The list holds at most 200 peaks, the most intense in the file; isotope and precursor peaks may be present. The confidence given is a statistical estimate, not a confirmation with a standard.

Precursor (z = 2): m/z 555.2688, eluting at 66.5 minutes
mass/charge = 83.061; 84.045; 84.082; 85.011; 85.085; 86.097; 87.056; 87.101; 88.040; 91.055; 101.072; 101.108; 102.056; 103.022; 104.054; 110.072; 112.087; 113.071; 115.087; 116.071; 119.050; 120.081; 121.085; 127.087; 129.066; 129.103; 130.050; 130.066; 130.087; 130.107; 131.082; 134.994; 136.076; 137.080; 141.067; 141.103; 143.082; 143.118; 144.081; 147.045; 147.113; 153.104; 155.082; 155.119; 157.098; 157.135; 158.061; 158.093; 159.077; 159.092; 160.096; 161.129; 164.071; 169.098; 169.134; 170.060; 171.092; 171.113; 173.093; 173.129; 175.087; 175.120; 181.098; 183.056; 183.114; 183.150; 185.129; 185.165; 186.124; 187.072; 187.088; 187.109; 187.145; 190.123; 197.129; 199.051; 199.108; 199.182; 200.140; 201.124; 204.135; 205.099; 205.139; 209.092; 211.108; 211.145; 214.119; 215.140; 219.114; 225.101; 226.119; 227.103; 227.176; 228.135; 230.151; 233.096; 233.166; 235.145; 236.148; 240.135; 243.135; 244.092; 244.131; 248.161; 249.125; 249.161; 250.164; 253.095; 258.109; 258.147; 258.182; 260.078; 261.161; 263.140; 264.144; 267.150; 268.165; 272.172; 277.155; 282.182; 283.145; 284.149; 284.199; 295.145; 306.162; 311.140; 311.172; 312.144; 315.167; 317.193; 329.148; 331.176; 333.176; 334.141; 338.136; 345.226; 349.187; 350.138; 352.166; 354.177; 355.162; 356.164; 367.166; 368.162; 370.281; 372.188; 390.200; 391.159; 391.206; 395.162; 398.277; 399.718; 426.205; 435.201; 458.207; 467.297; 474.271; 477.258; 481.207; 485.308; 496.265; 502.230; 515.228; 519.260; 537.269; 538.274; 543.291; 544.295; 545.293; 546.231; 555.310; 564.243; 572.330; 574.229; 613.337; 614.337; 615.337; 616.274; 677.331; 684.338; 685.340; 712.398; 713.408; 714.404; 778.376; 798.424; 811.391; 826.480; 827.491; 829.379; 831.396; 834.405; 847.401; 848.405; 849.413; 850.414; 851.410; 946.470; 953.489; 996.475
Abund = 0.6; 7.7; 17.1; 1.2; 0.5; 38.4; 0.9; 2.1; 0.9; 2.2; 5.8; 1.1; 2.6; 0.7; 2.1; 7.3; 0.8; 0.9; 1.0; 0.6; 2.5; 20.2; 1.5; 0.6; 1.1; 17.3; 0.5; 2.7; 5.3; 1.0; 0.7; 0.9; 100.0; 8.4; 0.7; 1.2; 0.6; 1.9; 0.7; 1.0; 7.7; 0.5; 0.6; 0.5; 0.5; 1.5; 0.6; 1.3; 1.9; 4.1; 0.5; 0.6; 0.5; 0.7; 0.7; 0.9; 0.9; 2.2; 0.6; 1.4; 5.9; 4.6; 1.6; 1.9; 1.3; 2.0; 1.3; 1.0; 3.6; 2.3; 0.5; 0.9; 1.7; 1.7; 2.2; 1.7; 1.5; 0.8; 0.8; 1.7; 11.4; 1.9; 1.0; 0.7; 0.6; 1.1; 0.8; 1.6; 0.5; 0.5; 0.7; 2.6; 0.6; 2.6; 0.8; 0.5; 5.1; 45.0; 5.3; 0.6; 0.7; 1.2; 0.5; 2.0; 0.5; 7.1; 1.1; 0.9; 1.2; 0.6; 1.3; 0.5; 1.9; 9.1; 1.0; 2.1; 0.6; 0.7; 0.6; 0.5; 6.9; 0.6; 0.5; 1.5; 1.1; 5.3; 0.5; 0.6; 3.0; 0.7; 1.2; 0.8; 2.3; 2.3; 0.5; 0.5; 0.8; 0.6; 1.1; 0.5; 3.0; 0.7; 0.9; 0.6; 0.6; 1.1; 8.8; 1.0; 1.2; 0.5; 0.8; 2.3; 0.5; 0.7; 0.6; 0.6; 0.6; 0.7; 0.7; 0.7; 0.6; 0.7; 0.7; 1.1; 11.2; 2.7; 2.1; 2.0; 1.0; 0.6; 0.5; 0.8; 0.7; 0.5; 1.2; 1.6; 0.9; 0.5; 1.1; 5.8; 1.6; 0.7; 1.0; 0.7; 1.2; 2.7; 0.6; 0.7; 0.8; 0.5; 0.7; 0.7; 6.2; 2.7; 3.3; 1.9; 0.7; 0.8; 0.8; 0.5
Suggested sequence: YVYFFGEGK
Probability: 99%
Molecular formula: C56H72N10O14
Calculated mass: 1108.5229 Da
Mass error: +0.1 ppm
Share of listed intensity explained: 60%
Bond coverage: 8 of 8
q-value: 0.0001
Protein match: Pyruvate, phosphate dikinase (ppsA, Q1Q177)
Residues: 5-13
Order not shown by the fragments: none
What each peak is: 84.05 (imm(E-H2O)); 84.08 (imm(K-NH3)); 85.09 (imm(K-NH3) isotope); 101.11 (imm(K)); 102.06 (imm(E)); 120.08 (imm(F)); 121.09 (imm(F) isotope); 129.10 (y1-H2O); 130.09 (y1-NH3); 136.08 (imm(Y)); 137.08 (imm(Y) isotope); 147.11 (y1); 159.08 (int(GE-CO)); 186.12 (y2-H2O); 187.07 (int(GE)); 187.09 (y4-NH3++); 187.11 (y2-NH3); 204.14 (y2); 205.10 (int(FG)); 205.14 (y2 isotope); 235.15 (a2); 236.15 (a2 isotope); 244.09 (int(GEG)); 263.14 (b2); 264.14 (b2 isotope); 267.15 (int(FF-CO)); 283.15 (int(YF-CO)); 284.15 (int(YF-CO) isotope); 295.15 (int(FF)); 311.14 (int(YF)); 312.14 (int(YF) isotope); 315.17 (y3-H2O); 333.18 (y3); 334.14 (int(FGE)); 352.17 (int(FFG)); 372.19 (y4-H2O); 390.20 (y4); 391.21 (y4 isotope); 426.21 (b3); 458.21 (int(YFF)); 481.21 (int(FFGE)); 515.23 (int(YFFG)); 519.26 (y5-H2O); 537.27 (y5); 538.27 (y5 isotope); 684.34 (y6); 685.34 (y6 isotope); 847.40 (y7); 848.41 (y7 isotope); 946.47 (y8)

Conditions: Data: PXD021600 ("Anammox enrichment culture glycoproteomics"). The study's record names Candidatus Kuenenia stuttgartensis and Candidatus Brocadia sapporoensis. The sample: material: enrichment culture biomass. Proteins were subjected to digestion with trypsin. Tandem mass spectra were obtained on Q Exactive by means of HCD fragmentation.